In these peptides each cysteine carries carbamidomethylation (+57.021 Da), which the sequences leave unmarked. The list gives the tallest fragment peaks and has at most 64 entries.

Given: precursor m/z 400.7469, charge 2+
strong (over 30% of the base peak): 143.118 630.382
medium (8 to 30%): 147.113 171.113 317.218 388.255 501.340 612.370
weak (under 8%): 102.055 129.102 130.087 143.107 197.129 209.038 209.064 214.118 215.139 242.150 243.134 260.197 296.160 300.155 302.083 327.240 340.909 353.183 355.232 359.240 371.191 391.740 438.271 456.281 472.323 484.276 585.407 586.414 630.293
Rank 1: GLELAGIK
Confidence in the match: 0.99
Formula: C36H65N9O11
Calculated mass: 799.4804 Da
Mass error: -1.4 ppm
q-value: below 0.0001
Protein's organism: Liquorilactobacillus hordei
Neutral mass: 799.479 Da
Order taken from the database: G1-L2
Peak annotations:
147.11 y1 +K
260.20 y2 +I
317.22 y3 +G
388.26 y4 +A
501.34 y5 +L
630.38 y6 +E
171.11 b2 +GL
300.16 b3 +E
484.28 b5 +LA
129.10 y1-H2O
130.09 y1-NH3
612.37 y6-H2O
143.12 a2
456.28 a5
391.74 prec-H2O(2+)
215.14 internal LE-CO
242.15 internal LAG
243.13 internal LE
355.23 internal LAGI
371.19 internal ELAG
102.06 E immonium

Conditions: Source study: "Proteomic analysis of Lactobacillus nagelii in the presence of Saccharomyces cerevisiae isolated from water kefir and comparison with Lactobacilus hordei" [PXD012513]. Peptides were generated by digestion with trypsin. These are HCD spectra acquired on Q Exactive HF.